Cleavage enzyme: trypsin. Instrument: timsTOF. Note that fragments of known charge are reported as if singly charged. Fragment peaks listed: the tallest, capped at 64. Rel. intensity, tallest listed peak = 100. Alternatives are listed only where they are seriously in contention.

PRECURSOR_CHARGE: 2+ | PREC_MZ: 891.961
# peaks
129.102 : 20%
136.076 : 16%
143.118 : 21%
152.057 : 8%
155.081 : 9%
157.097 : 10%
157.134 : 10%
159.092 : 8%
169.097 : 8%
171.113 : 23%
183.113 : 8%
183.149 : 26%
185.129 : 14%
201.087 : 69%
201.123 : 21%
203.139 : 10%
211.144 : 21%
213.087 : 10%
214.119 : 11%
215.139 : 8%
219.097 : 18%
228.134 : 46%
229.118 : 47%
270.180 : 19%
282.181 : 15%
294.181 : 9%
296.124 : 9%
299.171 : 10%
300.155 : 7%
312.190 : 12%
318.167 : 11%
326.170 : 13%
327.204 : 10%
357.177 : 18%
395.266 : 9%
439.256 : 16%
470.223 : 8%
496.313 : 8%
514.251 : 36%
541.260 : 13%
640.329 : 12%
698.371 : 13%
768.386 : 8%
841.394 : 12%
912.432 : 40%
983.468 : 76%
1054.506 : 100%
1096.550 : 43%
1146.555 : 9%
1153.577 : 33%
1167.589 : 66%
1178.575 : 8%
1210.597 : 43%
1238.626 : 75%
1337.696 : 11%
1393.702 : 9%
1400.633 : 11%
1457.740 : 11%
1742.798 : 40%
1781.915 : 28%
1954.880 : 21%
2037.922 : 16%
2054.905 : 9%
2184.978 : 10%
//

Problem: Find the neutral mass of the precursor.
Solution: Taking the proton mass 1.00728 off the m/z and then multiplying by 2 gives 1781.907 Da.

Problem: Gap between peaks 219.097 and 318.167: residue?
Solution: The residue mass of valine (V) is 99.068, which matches the gap of 99.070.

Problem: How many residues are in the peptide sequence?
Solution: 19 residues long.

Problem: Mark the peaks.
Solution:
219.097 y2 +EA
318.167 y3 +V
185.129 b2 +LA
282.181 b3 +P
395.266 b4 +I
496.313 b5 +T
698.371 b7 +SD
1096.550 b11
1167.589 b12 +A
1238.626 b13 +A
1337.696 b14 +V
201.087 y2-H2O
300.155 y3-H2O
157.134 a2
214.119 internal-AAA
228.134 internal-AVG
294.181 internal-PIT-H2O
299.171 internal-AAVG
312.190 internal-PIT
327.204 internal-VGAV
357.177 internal-GAVE
470.223 internal-PTEAA
514.251 internal-PITSD
541.260 internal-PTEAAA

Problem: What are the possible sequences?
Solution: LAPITSDPTEAAAVGAVEA
Probability correct: 99%